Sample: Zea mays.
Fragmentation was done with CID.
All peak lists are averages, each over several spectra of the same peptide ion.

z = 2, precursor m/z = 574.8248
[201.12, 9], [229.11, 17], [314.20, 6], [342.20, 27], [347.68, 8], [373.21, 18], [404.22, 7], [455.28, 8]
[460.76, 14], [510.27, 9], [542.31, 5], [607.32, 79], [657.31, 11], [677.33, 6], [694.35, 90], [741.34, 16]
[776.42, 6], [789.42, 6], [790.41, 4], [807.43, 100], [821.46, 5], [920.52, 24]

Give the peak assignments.
201.12 → a2
229.11 → b2
314.20 → a3
342.20 → b3
347.68 → y6 2+
373.21 → y3
404.22 → y7 2+
455.28 → b4
460.76 → y8 2+
510.27 → y4
542.31 → b5
607.32 → y5
677.33 → y6-NH3
694.35 → y6
776.42 → b7
789.42 → y7-H2O
790.41 → y7-NH3
807.43 → y7
920.52 → y8

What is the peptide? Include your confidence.
DLIISPHPTR
P(correct): 99%

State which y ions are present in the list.
y3, y4, y5, y6, y7 and y8.

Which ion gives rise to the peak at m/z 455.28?
The peak at m/z 455.28 comes from b4, that is, the first 4 residues (DLII), charge 1+.